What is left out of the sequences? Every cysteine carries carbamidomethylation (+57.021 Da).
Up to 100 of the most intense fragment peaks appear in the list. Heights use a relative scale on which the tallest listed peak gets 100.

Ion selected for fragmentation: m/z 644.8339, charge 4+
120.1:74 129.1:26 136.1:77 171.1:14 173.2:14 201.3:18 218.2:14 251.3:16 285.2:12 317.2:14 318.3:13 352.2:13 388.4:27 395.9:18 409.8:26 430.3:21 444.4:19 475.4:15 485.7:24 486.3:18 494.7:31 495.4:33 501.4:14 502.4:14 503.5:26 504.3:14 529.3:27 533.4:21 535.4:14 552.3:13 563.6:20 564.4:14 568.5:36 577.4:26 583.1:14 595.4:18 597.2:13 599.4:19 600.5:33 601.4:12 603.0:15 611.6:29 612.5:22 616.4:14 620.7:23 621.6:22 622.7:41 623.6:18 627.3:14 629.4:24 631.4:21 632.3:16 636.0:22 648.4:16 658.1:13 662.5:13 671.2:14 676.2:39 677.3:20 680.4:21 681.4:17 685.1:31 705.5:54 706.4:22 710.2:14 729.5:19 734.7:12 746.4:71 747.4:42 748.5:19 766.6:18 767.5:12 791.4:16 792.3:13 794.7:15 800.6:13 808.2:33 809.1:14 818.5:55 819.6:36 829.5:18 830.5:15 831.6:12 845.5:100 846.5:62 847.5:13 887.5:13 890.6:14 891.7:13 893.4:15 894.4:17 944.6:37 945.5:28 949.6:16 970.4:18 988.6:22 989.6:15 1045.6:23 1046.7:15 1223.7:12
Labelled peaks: 218.2 y2 +AK; 317.2 y3 +V; 388.4 y4 +A; 502.4 y5 +N; 631.4 y6 +E; 746.4 y7 +D; 845.5 y8 +V; 944.6 y9 +V; 1045.6 y10 +T; 251.3 b2 +IH; 535.4 b4 +HF; 648.4 b5 +L; 705.5 b6 +G; 818.5 b7 +I; 409.8 b7++; 577.4 b10++ +STF; 685.1 b12++ +SQ; 766.6 b13++ +Y; 201.3 y2-NH3; 729.5 y7-NH3; 808.2 b14-H2O++; 120.1 F immonium; 136.1 Y immonium; 706.4 b6 13C; 747.4 y7 13C; 819.6 b7 13C; 846.5 y8 13C; 945.5 y9 13C; 1046.7 y10 13C
Suggested sequence: IHHFLGISTFSQYTVVDENAVAK [99%]
Modifications: none | Error: -0.2 ppm | Backbone bonds with an ion: 16 of 22 | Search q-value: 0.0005 | From protein: Alcohol dehydrogenase 1A (ADH1A, P07327) | Position in protein: 138-160 | Taxon: Homo sapiens | Observed mass: 2575.306 Da | Termini: one end was not made by the enzyme | Order taken from the database: I1-H2, H3-F4, S8-F10, S11-Q12, A22-K23

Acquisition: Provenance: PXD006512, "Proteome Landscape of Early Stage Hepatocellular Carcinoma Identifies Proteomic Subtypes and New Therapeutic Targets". organism=Homo sapiens. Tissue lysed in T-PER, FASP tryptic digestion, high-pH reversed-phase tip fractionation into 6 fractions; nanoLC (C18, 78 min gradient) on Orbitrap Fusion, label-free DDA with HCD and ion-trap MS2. The digestion used trypsin. The measurements used Orbitrap Fusion as the mass spectrometer and HCD for fragmentation. Low-resolution MS/MS; allow 0.5 m/z on fragment masses.